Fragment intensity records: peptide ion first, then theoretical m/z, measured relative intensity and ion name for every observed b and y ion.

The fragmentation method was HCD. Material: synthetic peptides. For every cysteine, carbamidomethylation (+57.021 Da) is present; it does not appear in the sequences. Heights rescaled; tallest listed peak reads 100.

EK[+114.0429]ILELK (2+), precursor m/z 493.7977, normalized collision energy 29
147.113=78.0 (y1)
260.197=100.0 (y2)
372.188=16.0 (b2)
389.239=56.0 (y3)
429.276=4.0 (y6(2+))
502.324=53.0 (y4)
598.356=3.0 (b4)
615.408=63.0 (y5)
727.398=13.0 (b5)
840.483=4.0 (b6)

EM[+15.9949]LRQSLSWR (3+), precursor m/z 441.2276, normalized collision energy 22
175.119=3.0 (y1)
224.619=6.0 (y3(2+))
277.085=2.0 (b2)
281.161=4.0 (y4(2+))
324.677=1.0 (y5(2+))
361.198=11.0 (y2)
381.184=3.0 (b6(2+))
448.230=100.0 (y3)
466.757=31.0 (y7(2+))
523.299=43.0 (y8(2+))
561.314=24.0 (y4)
596.816=6.0 (y9(2+))
648.346=11.0 (y5)
761.361=2.0 (b6)
776.405=4.0 (y6)

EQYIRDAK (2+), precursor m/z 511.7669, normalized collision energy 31
147.113=23.0 (y1)
218.150=100.0 (y2)
258.108=21.0 (b2)
333.177=4.0 (y3)
383.216=7.0 (y6(2+))
421.172=4.0 (b3)
447.246=17.0 (y7(2+))
489.278=20.0 (y4)
602.362=19.0 (y5)
765.425=76.0 (y6)
805.384=69.0 (b6)
876.421=21.0 (b7)

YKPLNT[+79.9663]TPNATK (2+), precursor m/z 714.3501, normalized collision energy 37
147.113=27.0 (y1)
248.160=14.0 (y2)
292.166=21.0 (b2)
399.183=9.0 (b6(2+))
530.293=100.0 (y5)
568.771=19.0 (y10(2+))
631.341=29.0 (y6)
1136.535=14.0 (y10)

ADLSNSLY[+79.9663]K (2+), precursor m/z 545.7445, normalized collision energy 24
147.113=8.0 (y1)
187.071=26.0 (b2)
300.155=19.0 (b3)
387.187=11.0 (b4)
390.142=16.0 (y2)
452.712=44.0 (y7(2+))
501.230=6.0 (b5)
503.227=14.0 (y3)
510.226=7.0 (y8(2+))
588.262=2.0 (b6)
590.259=24.0 (y4)
704.302=46.0 (y5)
791.333=100.0 (y6)
904.418=38.0 (y7)
944.376=3.0 (b8)
1019.445=8.0 (y8)

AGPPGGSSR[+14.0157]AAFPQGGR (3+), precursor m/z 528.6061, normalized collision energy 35
226.119=2.0 (b3)
514.273=3.0 (y5)
602.813=5.0 (y12(2+))
631.323=25.0 (y13(2+))
661.342=1.0 (y6)
679.850=100.0 (y14(2+))
728.376=3.0 (y15(2+))
803.416=2.0 (y8)

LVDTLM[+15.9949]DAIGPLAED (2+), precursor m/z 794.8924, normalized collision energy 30
134.045=32.3 (y1)
213.160=16.1 (b2)
263.087=33.9 (y2)
328.187=11.3 (b3)
334.124=38.7 (y3)
429.234=12.9 (b4)
542.318=12.9 (b5)
544.261=48.4 (y5)
601.283=95.2 (y6)
689.354=12.9 (b6)
714.367=11.3 (y7)
785.404=11.3 (y8)
804.381=14.5 (b7)
875.418=75.8 (b8)
988.502=43.6 (b9)
1045.523=100.0 (b10)

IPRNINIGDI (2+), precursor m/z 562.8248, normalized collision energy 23
132.102=26.0 (y1)
247.129=25.0 (y2)
304.150=17.0 (y3)
354.711=18.0 (b6(2+))
411.253=12.0 (b7(2+))
417.234=10.0 (y4)
497.277=100.0 (b9(2+))
506.283=21.0 (y9(2+))
531.277=5.0 (y5)
594.372=13.0 (b5)
708.415=45.0 (b6)
821.499=45.0 (b7)
878.521=27.0 (b8)
993.548=36.0 (b9)
1011.558=15.0 (y9)

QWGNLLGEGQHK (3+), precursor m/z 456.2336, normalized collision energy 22
147.113=3.0 (y1)
235.130=2.0 (y4(2+))
284.172=3.0 (y2)
299.651=2.0 (y5(2+))
315.145=3.0 (b2)
328.162=23.0 (y6(2+))
384.704=19.0 (y7(2+))
441.246=16.0 (y8(2+))
469.252=10.0 (y4)
486.210=6.0 (b4)
498.267=10.0 (y9(2+))
526.778=100.0 (y10(2+))
598.294=7.0 (y5)
599.294=26.0 (b5)
610.794=2.0 (b11(2+))
619.817=9.0 (y11(2+))
655.316=84.0 (y6)
768.400=9.0 (y7)
769.399=4.0 (b7)

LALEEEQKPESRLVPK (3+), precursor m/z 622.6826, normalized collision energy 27
147.113=2.0 (y1)
185.128=35.0 (b2)
244.166=29.0 (y2)
298.213=6.0 (b3)
350.229=5.0 (y6(2+))
427.255=3.0 (b4)
463.277=5.0 (y8(2+))
527.324=4.0 (y9(2+))
556.298=1.0 (b5)
591.354=5.0 (y10(2+))
655.875=11.0 (y11(2+))
685.340=1.0 (b6)
699.451=2.0 (y6)
705.865=2.0 (b12(2+))
720.396=37.0 (y12(2+))
762.407=2.0 (b13(2+))
784.918=54.0 (y13(2+))
811.941=11.0 (b14(2+))
841.460=100.0 (y14(2+))
860.467=1.0 (b15(2+))
876.978=45.0 (y15(2+))
925.547=17.0 (y8)
1053.641=2.0 (y9)
1181.700=1.0 (y10)
1439.785=4.0 (y12)

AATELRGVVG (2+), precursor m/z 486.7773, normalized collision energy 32
143.081=38.0 (b2)
175.108=41.0 (y2)
244.129=11.0 (b3)
486.256=14.0 (b5)
487.299=25.0 (y5)
600.383=53.0 (y6)
642.357=9.0 (b6)
699.378=22.0 (b7)
729.425=54.0 (y7)
798.447=75.0 (b8)
830.473=100.0 (y8)
901.510=17.0 (y9)

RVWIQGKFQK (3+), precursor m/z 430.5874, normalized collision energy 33
147.113=9.0 (y1)
221.632=11.0 (b3(2+))
256.177=19.0 (b2)
275.171=7.0 (y2)
304.182=2.0 (y5(2+))
422.240=18.0 (y3)
442.256=100.0 (b3)
508.295=5.0 (b8(2+))
550.335=4.0 (y4)
555.340=40.0 (b4)
607.356=26.0 (y5)
683.399=7.0 (b5)
735.415=7.0 (y6)
740.420=6.0 (b6)
848.499=2.0 (y7)
868.515=3.0 (b7)

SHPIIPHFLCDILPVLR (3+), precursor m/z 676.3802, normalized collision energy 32
175.119=5.0 (y1)
225.098=100.0 (b2)
288.203=1.0 (y2)
322.151=1.0 (b3)
391.719=8.0 (b7(2+))
435.235=2.0 (b4)
465.253=3.0 (b8(2+))
484.324=16.0 (y4)
493.279=1.0 (y8(2+))
548.319=3.0 (b5)
597.408=7.0 (y5)
645.372=2.0 (b6)
659.324=2.0 (b11(2+))
691.884=11.0 (y11(2+))
710.492=10.0 (y6)
740.411=46.0 (y12(2+))
782.431=2.0 (b7)
796.953=8.0 (y13(2+))
825.519=8.0 (y7)
902.021=24.0 (y15(2+))
985.550=18.0 (y8)
1098.634=15.0 (y9)
1245.702=13.0 (y10)
1382.761=3.0 (y11)
1479.814=19.0 (y12)

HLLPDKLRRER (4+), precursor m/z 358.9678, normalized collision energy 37
175.119=100.0 (y1)
206.126=5.0 (y4(3+))
230.635=4.0 (y3(2+))
243.821=5.0 (y5(3+))
251.150=93.0 (b2)
286.519=50.0 (y6(3+))
304.162=12.0 (y2)
308.686=2.0 (y4(2+))
357.212=46.0 (y8(3+))
364.234=31.0 (b3)
365.228=10.0 (y5(2+))
429.275=29.0 (y6(2+))
460.263=3.0 (y3)
486.789=14.0 (y7(2+))
535.315=41.0 (y8(2+))
576.314=2.0 (b5)
591.857=5.0 (y9(2+))